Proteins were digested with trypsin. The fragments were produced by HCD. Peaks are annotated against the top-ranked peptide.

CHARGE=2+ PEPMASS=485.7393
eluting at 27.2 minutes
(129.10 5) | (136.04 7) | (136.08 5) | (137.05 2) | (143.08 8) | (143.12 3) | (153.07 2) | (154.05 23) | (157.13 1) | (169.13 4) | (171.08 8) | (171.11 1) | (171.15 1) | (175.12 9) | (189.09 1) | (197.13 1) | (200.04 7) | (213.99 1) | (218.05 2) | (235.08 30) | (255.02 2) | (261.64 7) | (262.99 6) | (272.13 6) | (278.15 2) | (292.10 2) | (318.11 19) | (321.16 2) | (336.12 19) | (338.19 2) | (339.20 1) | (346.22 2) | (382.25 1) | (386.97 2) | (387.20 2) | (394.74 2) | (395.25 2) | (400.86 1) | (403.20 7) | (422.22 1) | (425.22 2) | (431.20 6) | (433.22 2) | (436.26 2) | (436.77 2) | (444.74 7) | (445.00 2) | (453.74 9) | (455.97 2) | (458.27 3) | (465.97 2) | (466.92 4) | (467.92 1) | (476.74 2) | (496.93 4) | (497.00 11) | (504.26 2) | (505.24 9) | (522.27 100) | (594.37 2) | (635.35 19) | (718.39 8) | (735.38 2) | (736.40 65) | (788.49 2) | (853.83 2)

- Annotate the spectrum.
  136.08: imm(Y); 171.08: b2-CH4SO; 175.12: y1; 235.08: b2; 261.64: y4++; 272.13: b3-CH4SO; 318.11: b3-H2O; 321.16: y2-NH3; 336.12: b3; 338.19: y2; 425.22: y3; 431.20: b4-H2O; 433.22: y7-H2O++; 453.74: parent-CH4SO++; 476.74: parent-H2O++; 504.26: y4-H2O; 505.24: y4-NH3; 522.27: y4; 635.35: y5; 718.39: y6-H2O; 736.40: y6

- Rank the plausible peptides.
  SM[Oxidation]TLPSYR 99%

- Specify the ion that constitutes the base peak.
  The ion observed at m/z 522.27 is y4. It represents the last 4 residues (PSYR), charge 1+.

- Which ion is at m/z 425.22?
  Ion y3 is the peak at m/z 425.22: the last 3 residues (SYR), charge 1+.